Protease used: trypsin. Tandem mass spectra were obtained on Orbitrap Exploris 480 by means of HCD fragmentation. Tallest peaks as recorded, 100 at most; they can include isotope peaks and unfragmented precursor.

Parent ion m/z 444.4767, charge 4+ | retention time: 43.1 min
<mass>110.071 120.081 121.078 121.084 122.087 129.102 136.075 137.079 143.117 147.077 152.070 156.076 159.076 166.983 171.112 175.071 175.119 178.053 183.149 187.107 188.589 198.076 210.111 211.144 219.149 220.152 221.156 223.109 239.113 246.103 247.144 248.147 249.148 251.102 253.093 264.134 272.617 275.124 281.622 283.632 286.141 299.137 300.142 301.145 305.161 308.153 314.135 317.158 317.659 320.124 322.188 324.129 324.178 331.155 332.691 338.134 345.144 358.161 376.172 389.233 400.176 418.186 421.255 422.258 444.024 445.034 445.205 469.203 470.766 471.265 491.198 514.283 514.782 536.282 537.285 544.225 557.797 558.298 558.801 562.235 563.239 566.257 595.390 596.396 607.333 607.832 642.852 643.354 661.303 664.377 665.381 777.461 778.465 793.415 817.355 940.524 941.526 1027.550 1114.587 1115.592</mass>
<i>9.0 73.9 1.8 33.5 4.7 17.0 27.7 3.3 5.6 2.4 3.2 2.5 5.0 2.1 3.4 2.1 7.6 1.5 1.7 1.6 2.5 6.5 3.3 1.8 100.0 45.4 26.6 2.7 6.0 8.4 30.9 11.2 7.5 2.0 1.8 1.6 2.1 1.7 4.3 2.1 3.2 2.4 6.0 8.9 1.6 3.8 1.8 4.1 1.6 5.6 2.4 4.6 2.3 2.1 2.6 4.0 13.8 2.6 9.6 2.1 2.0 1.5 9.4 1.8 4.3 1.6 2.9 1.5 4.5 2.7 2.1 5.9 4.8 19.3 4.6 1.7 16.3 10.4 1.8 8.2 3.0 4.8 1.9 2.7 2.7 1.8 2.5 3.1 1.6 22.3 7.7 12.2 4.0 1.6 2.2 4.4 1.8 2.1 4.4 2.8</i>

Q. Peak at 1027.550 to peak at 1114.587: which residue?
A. The gap is 87.037, which matches serine (S), residue mass 87.032.

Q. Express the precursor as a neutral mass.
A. Subtract 1.00728 from the m/z and multiply the result by 4: 1773.878 Da.

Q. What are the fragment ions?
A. 110.071 imm(H) | 120.081 imm(F) | 136.075 imm(Y) | 137.079 imm(Y) isotope | 143.117 int. AV-CO | 147.077 int. SS-CO | 171.112 int. AV | 175.071 int. SS | 175.119 y1 | 187.107 int. VS | 188.589 b3^2+ | 219.149 int. VF-CO | 223.109 int. SY-CO | 239.113 b2 | 246.103 b4^2+ | 247.144 int. VF | 248.147 int. VF isotope | 251.102 int. SY | 253.093 int. HN[+0.9840] | 272.617 b5-H2O^2+ | 275.124 int. HH | 281.622 b5^2+ | 286.141 int. N[+0.9840]AV | 305.161 y2-NH3 | 320.124 int. SSY-H2O | 322.188 y2 | 324.129 int. HN[+0.9840]A | 324.178 y5-NH3^2+ | 331.155 b6^2+ | 332.691 y5^2+ | 338.134 int. SSY | 358.161 b3-H2O | 376.172 b3 | 389.233 y6^2+ | 418.186 b8^2+ | 421.255 y3 | 422.258 y3 isotope | 470.766 y7^2+ | 471.265 y7^2+ isotope | 491.198 b4 | 514.283 y8^2+ | 514.782 y8^2+ isotope | 536.282 y4 | 537.285 y4 isotope | 544.225 b5-H2O | 557.797 y9^2+ | 558.298 y9^2+ isotope | 558.801 y9^2+ 2nd isotope | 562.235 b5 | 563.239 b5 isotope | 607.333 y10^2+ | 607.832 y10^2+ isotope | 642.852 y11^2+ | 643.354 y11^2+ isotope | 661.303 b6 | 664.377 y5 | 665.381 y5 isotope | 777.461 y6 | 778.465 y6 isotope | 817.355 b8-H2O | 940.524 y7 | 941.526 y7 isotope | 1027.550 y8 | 1114.587 y9 | 1115.592 y9 isotope

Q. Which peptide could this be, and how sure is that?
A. THHN[+0.9840]AVSSYIKDVFR
Reliability: 99%
Alternative assignments: none close